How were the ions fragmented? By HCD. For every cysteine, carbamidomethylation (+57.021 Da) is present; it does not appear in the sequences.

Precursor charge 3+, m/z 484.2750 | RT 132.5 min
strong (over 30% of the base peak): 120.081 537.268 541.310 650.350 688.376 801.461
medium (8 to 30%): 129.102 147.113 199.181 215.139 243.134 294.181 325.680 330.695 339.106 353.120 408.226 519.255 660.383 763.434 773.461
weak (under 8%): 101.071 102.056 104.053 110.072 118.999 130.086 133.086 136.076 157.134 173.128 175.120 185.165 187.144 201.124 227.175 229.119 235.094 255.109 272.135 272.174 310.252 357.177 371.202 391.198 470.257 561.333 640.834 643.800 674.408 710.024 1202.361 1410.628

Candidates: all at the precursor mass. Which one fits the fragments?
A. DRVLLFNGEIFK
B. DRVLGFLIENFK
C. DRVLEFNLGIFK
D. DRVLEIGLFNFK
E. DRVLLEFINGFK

Selected: B, DRVLGFLIENFK. Matching the b and y ions to the spectrum gives 4 for A, 12 for B, 4 for C, 5 for D and 4 for E.

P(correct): 0.99
Peak identities:
Imm-E: 102.056
Imm-F: 120.081
y1-H2O: 129.102
y1-NH3: 130.086
y1: 147.113
int. LI-CO: 199.181
int. IE-CO: 215.139
int. LI: 227.175
int. IE: 243.134
b2-NH3: 255.109
b2: 272.135
y2: 294.181
y5++: 325.680
int. IEN: 357.177
b3: 371.202
y3-NH3: 391.198
y3: 408.226
y4-H2O: 519.255
y4: 537.268
b5: 541.310
y5: 650.350
a6: 660.383
b6: 688.376
y6: 763.434
a7: 773.461
b7: 801.461